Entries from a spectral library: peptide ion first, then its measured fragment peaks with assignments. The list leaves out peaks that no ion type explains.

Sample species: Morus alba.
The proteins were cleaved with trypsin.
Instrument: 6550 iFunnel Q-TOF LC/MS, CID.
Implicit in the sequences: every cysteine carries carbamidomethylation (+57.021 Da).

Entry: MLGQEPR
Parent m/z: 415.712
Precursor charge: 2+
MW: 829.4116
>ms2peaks
70.0637(160) <Imm-P>
86.0948(146) <Imm-L/I>
101.0689(62) <Imm-Q>
104.0523(795) <Imm-M>
217.1362(1000) <a2>
245.1310(449) <b2>
272.1687(138) <y2>
302.1512(68) <b3>
350.1913(46) <y6++>
401.2094(85) <y3>
407.1982(83) <p-NH3++>
430.2107(68) <b4>
542.2265(87) <b5-NH3>
586.2925(799) <y5>
699.3751(395) <y6>
ID confidence: strong, 85%